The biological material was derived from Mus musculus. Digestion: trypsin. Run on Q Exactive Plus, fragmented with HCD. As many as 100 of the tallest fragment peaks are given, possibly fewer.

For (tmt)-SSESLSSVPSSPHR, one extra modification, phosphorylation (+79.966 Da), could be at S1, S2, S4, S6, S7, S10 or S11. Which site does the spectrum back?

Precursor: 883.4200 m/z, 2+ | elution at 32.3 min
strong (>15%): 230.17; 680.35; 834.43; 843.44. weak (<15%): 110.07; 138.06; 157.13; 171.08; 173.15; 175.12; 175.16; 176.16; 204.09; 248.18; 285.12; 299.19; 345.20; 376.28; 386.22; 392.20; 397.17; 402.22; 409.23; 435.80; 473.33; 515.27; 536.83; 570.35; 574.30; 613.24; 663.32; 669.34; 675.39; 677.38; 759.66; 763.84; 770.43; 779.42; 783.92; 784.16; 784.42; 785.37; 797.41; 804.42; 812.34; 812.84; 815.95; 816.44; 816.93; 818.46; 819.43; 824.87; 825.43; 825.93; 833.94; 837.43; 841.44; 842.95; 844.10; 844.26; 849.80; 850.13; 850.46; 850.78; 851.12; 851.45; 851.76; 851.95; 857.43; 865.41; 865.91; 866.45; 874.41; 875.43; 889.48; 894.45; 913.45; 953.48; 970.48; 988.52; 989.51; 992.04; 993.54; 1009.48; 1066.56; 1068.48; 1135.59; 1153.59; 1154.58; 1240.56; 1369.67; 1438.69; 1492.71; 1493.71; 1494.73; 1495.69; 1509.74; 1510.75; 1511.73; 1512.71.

What is seen for b1 at 397.17 and y13 at 1369.67 fits S1 and does not fit S2. When tested against b1 at 397.17, y11 at 1153.59 and y13 at 1369.67, the placement at S1 holds and the placement at S4 does not. Localization to S1 is in line with b1 at 397.17, y9 at 953.48 and y11 at 1153.59; localization to S6 is not. With the modification at S1, the peptide reads (tmt)-S(ph)SESLSSVPSSPHR.

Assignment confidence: confident, 99%
Fragment annotation:
- y1, 175.12
- y3, 409.23
- y6, 680.35
- y7, 779.42
- y8, 866.45
- y9, 953.48
- y10, 1066.56
- y11, 1153.59
- y13, 1369.67
- b1, 397.17
- b3, 613.24
- y3-NH3, 392.20
- y6-NH3, 663.32
- y11-H2O, 1135.59
- b2-H3PO4, 386.22
- b3-H3PO4, 515.27
- b8-H3PO4, 988.52
- b8-H2O, 1068.48
- p-H3PO4 2+, 834.43
- p-H2O 2+, 874.41
- Imm-H, 110.07
- intact tag, 230.17